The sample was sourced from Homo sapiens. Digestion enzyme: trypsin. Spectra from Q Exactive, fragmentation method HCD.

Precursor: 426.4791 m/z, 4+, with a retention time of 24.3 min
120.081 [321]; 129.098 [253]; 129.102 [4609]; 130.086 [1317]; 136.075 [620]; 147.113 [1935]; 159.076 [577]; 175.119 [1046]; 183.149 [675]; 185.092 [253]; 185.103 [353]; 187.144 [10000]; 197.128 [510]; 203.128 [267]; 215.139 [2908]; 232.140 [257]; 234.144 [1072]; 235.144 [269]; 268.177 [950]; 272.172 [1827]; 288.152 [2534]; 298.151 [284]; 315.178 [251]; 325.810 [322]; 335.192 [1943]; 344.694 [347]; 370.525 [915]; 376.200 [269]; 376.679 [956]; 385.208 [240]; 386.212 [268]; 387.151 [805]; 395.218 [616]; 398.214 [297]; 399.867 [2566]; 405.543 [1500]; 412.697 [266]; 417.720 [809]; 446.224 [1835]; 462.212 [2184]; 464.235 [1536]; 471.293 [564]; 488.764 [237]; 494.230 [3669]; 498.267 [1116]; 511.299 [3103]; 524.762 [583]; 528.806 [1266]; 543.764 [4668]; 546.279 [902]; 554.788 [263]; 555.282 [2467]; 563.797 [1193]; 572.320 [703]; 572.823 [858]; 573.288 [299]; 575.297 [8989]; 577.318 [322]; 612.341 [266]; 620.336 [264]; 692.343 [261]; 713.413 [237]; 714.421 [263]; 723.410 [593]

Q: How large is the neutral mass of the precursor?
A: The neutral mass is 1701.887 Da, from (m/z − 1.00728) × 4.

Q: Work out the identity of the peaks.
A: 147.113 is y1 +K, 234.144 is y2 +S, 335.192 is y3 +T, 464.235 is y4 +E, 577.318 is y5 +L, 692.343 is y6 +D, 546.279 is y10++, 511.299 is b4, 612.341 is b5 +T, 563.797 is b10++, 376.200 is b10+++, 620.336 is b11++ +L, 129.102 is y1-H2O, 130.086 is y1-NH3, 446.224 is y4-H2O, 268.177 is b2-NH3, 723.410 is b6-NH3, 554.788 is b10-H2O++, 555.282 is b10-NH3++, 387.151 is internal-PSSD

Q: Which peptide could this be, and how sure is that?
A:
  KRPETKPSSDLETSK, probability 99%

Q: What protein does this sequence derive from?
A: Protein FAM114A2 (FAM114A2, Q9NRY5), residues 51 to 65.

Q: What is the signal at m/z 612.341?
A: The ion b5 gives the peak at m/z 612.341; it corresponds to the first 5 residues (KRPET), charge 1+.

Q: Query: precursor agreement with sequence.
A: The calculated m/z comes out at 426.4797, for an error of -1.4 ppm.

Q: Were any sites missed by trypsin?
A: Number missed: 1, directly after K1.